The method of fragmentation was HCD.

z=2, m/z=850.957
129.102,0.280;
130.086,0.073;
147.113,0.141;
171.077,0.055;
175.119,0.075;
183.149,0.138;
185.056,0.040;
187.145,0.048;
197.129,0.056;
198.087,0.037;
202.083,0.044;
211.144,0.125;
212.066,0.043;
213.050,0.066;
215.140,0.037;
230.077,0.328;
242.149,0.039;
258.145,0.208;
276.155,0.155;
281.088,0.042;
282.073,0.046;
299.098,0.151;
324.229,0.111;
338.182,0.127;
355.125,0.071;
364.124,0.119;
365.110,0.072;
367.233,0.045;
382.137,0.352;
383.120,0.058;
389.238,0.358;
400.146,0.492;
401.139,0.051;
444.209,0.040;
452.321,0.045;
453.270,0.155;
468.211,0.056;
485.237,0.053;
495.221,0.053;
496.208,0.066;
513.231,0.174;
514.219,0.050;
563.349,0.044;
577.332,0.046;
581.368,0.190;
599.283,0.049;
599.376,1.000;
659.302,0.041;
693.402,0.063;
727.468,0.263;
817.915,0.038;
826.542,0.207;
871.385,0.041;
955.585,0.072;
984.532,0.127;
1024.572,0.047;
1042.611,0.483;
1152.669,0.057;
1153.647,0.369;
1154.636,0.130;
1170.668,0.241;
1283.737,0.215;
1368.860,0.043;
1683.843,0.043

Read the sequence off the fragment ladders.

Precursor neutral mass is 1699.899 Da (m/z 850.957, charge state 2+).

Start at 19.018 (water plus a proton) and follow the y series from the C-terminus:
y1 147.113: +128.095 = K
y2 276.155: +129.042 = E
y3 389.238: +113.083 = L/I
y5 599.376: +210.138 = tentatively L/I + P, order unknown
y6 727.468: +128.092 = K
y7 826.542: +99.074 = V
y8 955.585: +129.043 = E
y9 1042.611: +87.026 = S
y10 1170.668: +128.057 = Q
y11 1283.737: +113.069 = L/I
From: last y ion; to: whole peptide (MH+); difference: 417.17 = an unresolved gap

b ions: N-terminus first, starting mass one proton (1.007):
b2 230.077: +229.070 = tentatively D + N, order unknown
b? 659.302: +429.225 = an unresolved gap

The complement of y 1283.737 lies 188.10 from b 230.077: an unresolved gap

Sequence with mass gaps: [gap 229.070][gap 188.10]LQSEVK[gap 210.138]LEK. L = Leu or Ile.

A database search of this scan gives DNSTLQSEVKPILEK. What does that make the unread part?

The gap of 229.070 is DN, calculated 229.070.
The gap of 188.10 is ST, calculated 188.080.
The gap of 210.138 is PI, calculated 210.137.
The whole peptide comes to 1699.899 Da, against 1699.899 measured.

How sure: firm
Peak assignments: 129.102 (y(1)-H2O); 130.086 (y(1)-NH3); 147.113 (y(1)); 183.149 (int. PI-CO); 187.145 (int. TL-CO); 197.129 (int. TL-H2O); 202.083 (a(2)); 211.144 (int. PI); 212.066 (b(2)-H2O); 213.050 (b(2)-NH3); 215.140 (int. TL); 230.077 (b(2)); 242.149 (int. LQ); 258.145 (y(2)-H2O); 276.155 (y(2)); 299.098 (b(3)-H2O); 324.229 (int. PIL); 389.238 (y(3)); 400.146 (b(4)-H2O); 444.209 (int. QSEV); 452.321 (int. KPIL); 453.270 (int. PILE); 513.231 (b(5)-H2O); 514.219 (b(5)-NH3); 577.332 (y(10)-NH3++); 581.368 (y(5)-H2O); 599.376 (y(5)); 659.302 (b(6)); 727.468 (y(6)); 826.542 (y(7)); 955.585 (y(8)); 1042.611 (y(9)); 1152.669 (y(10)-H2O); 1153.647 (y(10)-NH3); 1170.668 (y(10)); 1283.737 (y(11))